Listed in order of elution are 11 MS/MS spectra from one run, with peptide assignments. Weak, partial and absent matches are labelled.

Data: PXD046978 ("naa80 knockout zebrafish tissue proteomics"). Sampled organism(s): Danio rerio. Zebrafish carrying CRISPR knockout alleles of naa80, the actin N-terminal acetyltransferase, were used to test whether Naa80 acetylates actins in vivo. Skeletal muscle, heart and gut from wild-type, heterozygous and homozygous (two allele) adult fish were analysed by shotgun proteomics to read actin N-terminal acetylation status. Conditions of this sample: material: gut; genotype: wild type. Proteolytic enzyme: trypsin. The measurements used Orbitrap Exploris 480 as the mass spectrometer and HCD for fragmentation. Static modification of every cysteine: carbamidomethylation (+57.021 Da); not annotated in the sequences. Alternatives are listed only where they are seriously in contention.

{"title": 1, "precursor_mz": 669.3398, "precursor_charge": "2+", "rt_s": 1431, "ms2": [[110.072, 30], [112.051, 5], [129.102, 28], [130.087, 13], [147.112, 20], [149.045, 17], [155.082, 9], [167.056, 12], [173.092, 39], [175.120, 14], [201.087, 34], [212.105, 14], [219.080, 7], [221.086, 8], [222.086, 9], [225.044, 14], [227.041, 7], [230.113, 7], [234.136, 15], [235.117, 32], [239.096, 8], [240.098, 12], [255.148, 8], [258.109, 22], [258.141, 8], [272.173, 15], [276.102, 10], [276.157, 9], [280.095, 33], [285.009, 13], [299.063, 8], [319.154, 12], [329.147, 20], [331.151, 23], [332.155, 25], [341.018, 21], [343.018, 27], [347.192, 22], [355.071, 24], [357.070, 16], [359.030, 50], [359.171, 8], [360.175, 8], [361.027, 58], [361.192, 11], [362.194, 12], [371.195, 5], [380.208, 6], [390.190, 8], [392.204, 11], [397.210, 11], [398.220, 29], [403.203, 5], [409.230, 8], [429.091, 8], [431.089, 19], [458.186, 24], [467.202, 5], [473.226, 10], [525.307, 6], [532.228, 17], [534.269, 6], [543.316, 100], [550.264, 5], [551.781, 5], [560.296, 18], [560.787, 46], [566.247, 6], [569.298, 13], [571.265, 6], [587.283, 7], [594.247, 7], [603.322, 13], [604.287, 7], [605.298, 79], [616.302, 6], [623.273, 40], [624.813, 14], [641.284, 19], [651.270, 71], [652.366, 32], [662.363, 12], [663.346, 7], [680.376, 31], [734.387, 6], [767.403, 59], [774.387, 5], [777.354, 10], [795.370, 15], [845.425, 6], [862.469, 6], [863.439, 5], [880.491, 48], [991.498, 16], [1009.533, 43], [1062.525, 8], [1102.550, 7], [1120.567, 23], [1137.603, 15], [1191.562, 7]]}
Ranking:
1) AEQELSHPVAEK (99%)
Marked peaks: imm H = 110.072, y1-H2O = 129.102, y1-NH3 = 130.087, y1 = 147.112, a2 = 173.092, b2 = 201.087, int(EQ-CO) = 230.113, int(HP) = 235.117, int(EQ-H2O) = 240.098, int(EQ) = 258.109, y2-H2O = 258.141, y2 = 276.157, b3 = 329.147, y3 = 347.192, int(QEL) = 371.195, int(PVAE) = 397.210, b4 = 458.186, y5-H2O = 525.307, y5 = 543.316, y10-H2O^2 = 560.296, y10-NH3^2 = 560.787, y10^2 = 569.298, b5 = 571.265, b11-H2O^2 = 587.283, y11-H2O^2 = 624.813, b6-NH3 = 641.284, y6-H2O = 662.363, y6-NH3 = 663.346, y6 = 680.376, y7 = 767.403, b7-H2O = 777.354, b7 = 795.370, y8-H2O = 862.469, y8 = 880.491, b9 = 991.498, y9 = 1009.533, b10 = 1062.525, y10-NH3 = 1120.567, y10 = 1137.603, b11 = 1191.562

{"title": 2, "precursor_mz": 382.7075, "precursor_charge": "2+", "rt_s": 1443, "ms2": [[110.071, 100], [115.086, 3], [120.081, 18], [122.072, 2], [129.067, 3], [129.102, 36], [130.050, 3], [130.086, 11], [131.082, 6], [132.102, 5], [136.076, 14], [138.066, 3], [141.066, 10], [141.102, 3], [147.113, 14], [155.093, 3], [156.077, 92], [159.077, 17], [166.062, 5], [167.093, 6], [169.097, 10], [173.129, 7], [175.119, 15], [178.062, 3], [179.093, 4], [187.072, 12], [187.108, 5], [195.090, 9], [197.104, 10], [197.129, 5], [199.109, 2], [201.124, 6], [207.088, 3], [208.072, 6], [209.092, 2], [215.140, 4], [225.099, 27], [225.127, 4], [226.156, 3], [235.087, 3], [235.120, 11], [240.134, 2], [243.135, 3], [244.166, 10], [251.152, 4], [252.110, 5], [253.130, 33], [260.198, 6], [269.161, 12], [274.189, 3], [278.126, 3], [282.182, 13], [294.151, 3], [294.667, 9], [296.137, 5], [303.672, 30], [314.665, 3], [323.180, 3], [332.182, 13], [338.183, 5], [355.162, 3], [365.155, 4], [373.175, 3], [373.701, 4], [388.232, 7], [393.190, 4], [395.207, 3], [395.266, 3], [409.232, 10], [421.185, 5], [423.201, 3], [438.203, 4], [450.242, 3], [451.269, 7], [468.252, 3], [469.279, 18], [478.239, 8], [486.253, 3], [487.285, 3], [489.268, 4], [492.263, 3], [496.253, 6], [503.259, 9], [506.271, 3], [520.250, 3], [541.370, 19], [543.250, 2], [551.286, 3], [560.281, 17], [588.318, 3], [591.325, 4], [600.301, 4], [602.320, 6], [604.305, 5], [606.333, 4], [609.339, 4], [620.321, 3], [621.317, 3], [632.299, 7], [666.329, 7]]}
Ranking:
1) TGHSLLH (95%)
Marked peaks: imm H = 110.071, a2 = 131.082, y1-H2O = 138.066, b2-H2O = 141.066, y1 = 156.077, b2 = 159.077, int(GH-CO) = 167.093, int(SL-CO) = 173.129, int(GH) = 195.090, int(HS-CO) = 197.104, int(SL) = 201.124, int(HS-H2O) = 207.088, int(HS) = 225.099, y2-H2O = 251.152, y2 = 269.161, b3-H2O = 278.126, y5-H2O^2 = 294.667, b3 = 296.137, y5^2 = 303.672, y6-H2O^2 = 323.180, y6^2 = 332.182, int(HSL) = 338.183, b4-H2O = 365.155, precursor-H2O^2 = 373.701, int(GHSL) = 395.207, y4-H2O = 451.269, y4 = 469.279, b5-H2O = 478.239, b5 = 496.253, y5-H2O = 588.318, b6-H2O = 591.325, y5 = 606.333, b6 = 609.339

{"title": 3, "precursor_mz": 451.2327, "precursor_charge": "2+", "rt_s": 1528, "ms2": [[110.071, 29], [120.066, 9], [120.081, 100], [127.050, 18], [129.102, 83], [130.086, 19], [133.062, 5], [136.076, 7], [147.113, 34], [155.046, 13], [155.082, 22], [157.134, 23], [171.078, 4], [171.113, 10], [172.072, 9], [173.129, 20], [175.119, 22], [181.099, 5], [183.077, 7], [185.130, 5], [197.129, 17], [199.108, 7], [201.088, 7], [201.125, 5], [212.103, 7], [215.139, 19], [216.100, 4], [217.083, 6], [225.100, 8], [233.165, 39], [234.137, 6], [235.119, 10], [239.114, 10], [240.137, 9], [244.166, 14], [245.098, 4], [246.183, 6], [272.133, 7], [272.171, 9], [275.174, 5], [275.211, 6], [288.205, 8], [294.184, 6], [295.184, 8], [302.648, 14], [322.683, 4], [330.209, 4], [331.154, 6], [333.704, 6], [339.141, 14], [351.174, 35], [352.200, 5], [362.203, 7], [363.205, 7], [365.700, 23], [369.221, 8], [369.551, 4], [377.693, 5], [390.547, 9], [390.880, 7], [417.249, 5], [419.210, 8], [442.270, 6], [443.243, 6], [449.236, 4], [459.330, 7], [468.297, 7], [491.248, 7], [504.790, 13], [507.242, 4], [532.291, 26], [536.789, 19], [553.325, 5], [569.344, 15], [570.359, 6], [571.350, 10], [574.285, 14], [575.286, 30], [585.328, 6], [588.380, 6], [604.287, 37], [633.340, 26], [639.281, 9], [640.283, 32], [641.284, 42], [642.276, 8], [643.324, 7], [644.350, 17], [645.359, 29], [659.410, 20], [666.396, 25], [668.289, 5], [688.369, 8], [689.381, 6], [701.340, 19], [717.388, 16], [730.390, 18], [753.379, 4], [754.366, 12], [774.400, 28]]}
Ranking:
1) GNPTIM(ox)PR (90%)
Marked peaks: b2-NH3 = 155.046, b2 = 172.072, y1 = 175.119, y2 = 272.171, y6^2 = 365.700, y3 = 419.210, y4 = 532.291, y5-CH4SO = 569.344, y5 = 633.340, y6-CH4SO = 666.396, y6 = 730.390

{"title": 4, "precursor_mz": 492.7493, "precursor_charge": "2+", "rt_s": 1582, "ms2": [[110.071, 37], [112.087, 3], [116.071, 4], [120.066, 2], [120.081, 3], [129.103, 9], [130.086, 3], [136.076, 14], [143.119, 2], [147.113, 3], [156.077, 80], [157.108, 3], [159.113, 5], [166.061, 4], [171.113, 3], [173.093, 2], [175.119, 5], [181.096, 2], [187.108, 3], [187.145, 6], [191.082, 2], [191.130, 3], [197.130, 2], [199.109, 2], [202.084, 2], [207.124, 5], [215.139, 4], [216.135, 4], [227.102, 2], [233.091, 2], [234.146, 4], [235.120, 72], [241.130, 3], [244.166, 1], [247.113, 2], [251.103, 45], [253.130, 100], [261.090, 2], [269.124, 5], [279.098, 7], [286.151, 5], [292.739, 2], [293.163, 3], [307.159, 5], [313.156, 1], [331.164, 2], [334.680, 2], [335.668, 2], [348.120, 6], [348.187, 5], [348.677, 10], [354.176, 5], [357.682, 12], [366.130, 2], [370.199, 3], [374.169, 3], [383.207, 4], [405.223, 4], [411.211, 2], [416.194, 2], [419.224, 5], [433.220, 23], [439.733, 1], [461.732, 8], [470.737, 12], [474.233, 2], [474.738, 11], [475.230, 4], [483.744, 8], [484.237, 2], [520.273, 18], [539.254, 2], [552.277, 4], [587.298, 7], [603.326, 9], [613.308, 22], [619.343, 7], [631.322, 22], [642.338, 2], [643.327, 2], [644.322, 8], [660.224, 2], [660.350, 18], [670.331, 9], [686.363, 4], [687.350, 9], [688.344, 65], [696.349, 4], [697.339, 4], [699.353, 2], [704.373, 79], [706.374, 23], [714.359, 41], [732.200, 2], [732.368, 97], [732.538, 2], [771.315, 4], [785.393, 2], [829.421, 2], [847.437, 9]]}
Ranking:
1) REFPTTPH (95%)
Marked peaks: imm H = 110.071, imm R-NH3 = 112.087, imm F = 120.081, y1 = 156.077, int(PT-CO) = 171.113, int(PT-H2O) = 181.096, int(PT) = 199.109, y2-H2O = 235.120, y2 = 253.130, b2-NH3 = 269.124, b2 = 286.151, b5-H2O^2 = 307.159, y3 = 354.176, b6-H2O^2 = 357.682, int(EFP) = 374.169, a3 = 405.223, b3-NH3 = 416.194, b3 = 433.220, precursor-H2O^2 = 483.744, precursor-NH3^2 = 484.237, y5 = 552.277, a5 = 603.326, b5-H2O = 613.308, b5 = 631.322, y6 = 699.353, a6 = 704.373, b6-H2O = 714.359, b6 = 732.368, b7 = 829.421

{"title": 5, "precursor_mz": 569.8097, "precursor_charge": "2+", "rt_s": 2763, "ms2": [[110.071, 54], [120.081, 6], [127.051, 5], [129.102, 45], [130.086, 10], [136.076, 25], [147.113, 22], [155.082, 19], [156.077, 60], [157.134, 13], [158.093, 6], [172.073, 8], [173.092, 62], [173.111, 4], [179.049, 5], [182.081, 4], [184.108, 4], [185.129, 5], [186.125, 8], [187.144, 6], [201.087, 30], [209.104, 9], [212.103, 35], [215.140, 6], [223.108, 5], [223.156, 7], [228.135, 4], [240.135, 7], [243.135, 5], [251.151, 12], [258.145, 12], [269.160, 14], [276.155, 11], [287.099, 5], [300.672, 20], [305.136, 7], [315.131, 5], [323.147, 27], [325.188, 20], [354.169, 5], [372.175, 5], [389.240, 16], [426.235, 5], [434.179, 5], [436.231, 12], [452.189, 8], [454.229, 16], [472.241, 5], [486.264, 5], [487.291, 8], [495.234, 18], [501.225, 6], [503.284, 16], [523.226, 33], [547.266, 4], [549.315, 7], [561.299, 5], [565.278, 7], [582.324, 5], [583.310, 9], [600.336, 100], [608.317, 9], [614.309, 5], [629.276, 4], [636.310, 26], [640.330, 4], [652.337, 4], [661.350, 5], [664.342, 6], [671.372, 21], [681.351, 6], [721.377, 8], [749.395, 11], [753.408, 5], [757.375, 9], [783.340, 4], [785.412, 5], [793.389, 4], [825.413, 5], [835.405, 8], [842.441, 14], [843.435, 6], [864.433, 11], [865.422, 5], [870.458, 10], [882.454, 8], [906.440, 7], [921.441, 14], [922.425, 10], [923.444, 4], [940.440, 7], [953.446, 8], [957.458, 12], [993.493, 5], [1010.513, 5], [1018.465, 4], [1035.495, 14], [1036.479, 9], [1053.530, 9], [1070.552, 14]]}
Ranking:
1) KQELEEILH (95%)
Marked peaks: imm H = 110.071, y1 = 156.077, b2-NH3 = 240.135, y2-H2O = 251.151, y2 = 269.160, precursor-NH3^2 = 561.299, y5 = 640.330, y6 = 753.408, b6 = 757.375, b7 = 870.458, y7 = 882.454, y8-NH3 = 993.493, y8 = 1010.513

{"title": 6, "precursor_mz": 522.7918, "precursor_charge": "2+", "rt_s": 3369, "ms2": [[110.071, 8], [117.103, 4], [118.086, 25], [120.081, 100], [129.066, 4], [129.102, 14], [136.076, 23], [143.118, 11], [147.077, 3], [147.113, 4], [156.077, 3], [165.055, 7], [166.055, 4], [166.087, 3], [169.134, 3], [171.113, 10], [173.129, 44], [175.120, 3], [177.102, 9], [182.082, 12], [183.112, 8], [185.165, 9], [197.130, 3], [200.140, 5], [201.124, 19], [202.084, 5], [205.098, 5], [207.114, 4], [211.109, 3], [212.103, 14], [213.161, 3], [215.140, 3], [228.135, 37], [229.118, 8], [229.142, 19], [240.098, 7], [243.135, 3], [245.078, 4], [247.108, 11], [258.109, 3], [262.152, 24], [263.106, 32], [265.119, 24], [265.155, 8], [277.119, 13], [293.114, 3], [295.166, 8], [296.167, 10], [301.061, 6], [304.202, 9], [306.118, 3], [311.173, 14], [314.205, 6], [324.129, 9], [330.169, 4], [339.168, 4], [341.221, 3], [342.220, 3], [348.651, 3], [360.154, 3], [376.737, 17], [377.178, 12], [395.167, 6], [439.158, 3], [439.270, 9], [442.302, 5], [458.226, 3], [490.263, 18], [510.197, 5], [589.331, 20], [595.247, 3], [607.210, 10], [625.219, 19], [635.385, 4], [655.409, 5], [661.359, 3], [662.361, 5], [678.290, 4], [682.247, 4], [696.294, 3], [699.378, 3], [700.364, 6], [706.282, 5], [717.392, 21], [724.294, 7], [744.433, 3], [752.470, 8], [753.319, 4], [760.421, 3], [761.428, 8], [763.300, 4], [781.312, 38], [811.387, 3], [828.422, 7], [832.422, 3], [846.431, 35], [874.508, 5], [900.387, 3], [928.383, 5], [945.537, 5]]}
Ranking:
1) EYPNVKPVV (65%)
Marked peaks: y1 = 118.086, imm Y = 136.076, a2 = 265.119, b2 = 293.114, y3 = 314.205, y7^2 = 376.737, y4 = 442.302, y6 = 655.409, y7 = 752.470, b7-NH3 = 811.387, b7 = 828.422

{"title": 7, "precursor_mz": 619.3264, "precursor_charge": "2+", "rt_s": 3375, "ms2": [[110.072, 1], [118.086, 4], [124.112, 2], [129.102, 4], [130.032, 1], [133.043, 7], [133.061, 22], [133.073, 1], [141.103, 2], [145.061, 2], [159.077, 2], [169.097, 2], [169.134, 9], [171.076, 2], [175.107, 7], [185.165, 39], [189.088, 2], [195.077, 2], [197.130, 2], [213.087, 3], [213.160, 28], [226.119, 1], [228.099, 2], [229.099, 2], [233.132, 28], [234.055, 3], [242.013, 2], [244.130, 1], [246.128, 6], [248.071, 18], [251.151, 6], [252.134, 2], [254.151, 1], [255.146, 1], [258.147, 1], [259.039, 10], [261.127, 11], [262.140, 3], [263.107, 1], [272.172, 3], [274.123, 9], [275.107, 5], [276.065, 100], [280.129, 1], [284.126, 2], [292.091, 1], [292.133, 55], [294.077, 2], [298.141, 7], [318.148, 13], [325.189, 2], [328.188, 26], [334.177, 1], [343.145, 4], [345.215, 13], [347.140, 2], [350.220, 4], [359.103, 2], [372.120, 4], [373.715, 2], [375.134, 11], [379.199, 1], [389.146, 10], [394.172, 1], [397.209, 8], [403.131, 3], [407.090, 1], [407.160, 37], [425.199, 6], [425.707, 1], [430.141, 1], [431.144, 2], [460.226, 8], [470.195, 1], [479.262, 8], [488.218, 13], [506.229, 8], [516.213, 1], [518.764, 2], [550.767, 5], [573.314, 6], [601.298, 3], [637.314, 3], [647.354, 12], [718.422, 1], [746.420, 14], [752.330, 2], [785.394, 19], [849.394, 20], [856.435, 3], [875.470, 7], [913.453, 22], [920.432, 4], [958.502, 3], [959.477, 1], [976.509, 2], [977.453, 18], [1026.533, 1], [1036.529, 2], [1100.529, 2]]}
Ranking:
1) LHVEPAVETSGV (90%)
Marked peaks: imm H = 110.072, y1 = 118.086, y2 = 175.107, y3-H2O = 244.130, b2 = 251.151, y3 = 262.140, b3 = 350.220, b7^2 = 373.715, b4 = 479.262, b6 = 647.354, a7 = 718.422, b7 = 746.420, b8 = 875.470, b9-H2O = 958.502, b9 = 976.509

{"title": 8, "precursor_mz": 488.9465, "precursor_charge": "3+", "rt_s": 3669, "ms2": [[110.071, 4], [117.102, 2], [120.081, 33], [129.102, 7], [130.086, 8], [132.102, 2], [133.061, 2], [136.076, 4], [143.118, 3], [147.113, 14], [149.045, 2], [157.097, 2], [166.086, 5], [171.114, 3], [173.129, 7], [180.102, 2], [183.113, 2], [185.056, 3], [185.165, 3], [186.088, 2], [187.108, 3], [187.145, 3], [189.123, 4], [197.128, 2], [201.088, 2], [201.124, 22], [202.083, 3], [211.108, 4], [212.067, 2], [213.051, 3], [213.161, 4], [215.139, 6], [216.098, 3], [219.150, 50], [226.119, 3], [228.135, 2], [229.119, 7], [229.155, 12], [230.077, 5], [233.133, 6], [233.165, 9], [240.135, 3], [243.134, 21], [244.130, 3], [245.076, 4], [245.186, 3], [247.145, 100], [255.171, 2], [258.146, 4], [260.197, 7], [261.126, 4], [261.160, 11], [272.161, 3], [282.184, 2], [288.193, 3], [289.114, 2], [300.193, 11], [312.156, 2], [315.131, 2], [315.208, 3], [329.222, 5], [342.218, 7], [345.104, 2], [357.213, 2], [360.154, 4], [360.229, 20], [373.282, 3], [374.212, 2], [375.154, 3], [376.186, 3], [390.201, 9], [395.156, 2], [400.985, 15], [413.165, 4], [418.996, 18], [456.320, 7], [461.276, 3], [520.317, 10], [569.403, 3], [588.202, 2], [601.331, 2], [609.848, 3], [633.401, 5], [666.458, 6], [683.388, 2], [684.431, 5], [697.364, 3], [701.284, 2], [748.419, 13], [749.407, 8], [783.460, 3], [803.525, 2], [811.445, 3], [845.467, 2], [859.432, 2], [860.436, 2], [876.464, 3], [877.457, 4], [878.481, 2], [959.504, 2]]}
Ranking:
1) VFNTEAHPLPVIK (99%)
Marked peaks: imm H = 110.071, imm F = 120.081, y1-H2O = 129.102, y1-NH3 = 130.086, y1 = 147.113, a2 = 219.150, b2 = 247.145, y2 = 260.197, y4 = 456.320, y5 = 569.403, y11-NH3^2 = 601.331, y11^2 = 609.848, y6 = 666.458, y12^2 = 683.388, y7 = 803.525

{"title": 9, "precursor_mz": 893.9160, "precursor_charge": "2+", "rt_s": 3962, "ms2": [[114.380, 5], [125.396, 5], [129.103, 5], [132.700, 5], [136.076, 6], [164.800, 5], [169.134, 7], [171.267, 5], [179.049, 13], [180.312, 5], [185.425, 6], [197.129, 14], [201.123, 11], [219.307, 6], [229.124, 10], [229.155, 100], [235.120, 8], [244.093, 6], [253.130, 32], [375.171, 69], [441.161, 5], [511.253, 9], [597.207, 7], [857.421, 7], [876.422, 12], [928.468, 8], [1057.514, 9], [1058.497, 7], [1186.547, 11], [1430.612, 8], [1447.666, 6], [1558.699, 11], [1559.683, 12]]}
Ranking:
1) KIEEVEEAEEEDQPI (90%)
Marked peaks: y2 = 229.155, b7 = 857.421, b8 = 928.468, b9 = 1057.514, b10 = 1186.547, b12 = 1430.612, b13 = 1558.699

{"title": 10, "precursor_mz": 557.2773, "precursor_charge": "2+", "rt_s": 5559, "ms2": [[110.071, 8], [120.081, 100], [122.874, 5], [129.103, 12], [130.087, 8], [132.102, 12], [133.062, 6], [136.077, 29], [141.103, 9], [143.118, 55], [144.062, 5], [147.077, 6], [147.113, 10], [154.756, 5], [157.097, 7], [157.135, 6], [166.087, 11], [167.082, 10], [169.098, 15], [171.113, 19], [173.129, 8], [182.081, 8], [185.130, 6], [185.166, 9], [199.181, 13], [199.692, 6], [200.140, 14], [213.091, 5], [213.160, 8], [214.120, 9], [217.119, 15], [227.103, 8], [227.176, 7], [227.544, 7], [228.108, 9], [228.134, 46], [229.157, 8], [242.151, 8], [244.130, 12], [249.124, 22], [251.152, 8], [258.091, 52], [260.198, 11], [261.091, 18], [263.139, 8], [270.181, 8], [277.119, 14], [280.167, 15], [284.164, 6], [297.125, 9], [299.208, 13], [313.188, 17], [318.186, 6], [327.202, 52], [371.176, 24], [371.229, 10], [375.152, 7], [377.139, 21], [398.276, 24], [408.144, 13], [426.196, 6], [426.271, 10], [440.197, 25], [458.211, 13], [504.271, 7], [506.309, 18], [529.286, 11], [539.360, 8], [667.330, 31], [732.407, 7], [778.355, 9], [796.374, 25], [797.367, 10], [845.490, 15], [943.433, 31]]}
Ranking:
1) GLFEYDELK (99%)
Marked peaks: imm F = 120.081, y1-H2O = 129.103, y1-NH3 = 130.087, imm Y = 136.077, a2 = 143.118, y1 = 147.113, b2 = 171.113, y2 = 260.198, b3 = 318.186, y3-H2O = 371.229, int(EYD) = 408.144, y4 = 504.271, y5 = 667.330, y6-H2O = 778.355, y6 = 796.374, y7 = 943.433

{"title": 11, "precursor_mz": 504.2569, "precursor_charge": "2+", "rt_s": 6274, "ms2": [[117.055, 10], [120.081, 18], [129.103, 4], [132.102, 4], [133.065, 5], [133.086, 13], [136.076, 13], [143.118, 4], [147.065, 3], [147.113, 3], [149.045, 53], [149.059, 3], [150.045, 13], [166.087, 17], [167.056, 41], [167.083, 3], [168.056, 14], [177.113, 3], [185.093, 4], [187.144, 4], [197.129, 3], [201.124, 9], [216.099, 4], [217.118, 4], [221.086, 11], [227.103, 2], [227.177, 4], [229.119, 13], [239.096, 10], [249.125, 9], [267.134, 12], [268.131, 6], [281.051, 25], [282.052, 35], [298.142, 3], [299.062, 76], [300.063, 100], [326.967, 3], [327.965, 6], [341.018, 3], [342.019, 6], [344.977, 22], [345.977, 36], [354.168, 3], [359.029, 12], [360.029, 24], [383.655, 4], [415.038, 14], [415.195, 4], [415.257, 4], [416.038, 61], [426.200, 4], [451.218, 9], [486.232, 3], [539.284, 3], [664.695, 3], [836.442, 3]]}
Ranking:
1) IDLSQPSTF (85%)
Marked peaks: imm F = 120.081, y1 = 166.087, a2 = 201.124, b2 = 229.119, y2-H2O = 249.125, y2 = 267.134, y3 = 354.168, y4 = 451.218, b5-H2O = 539.284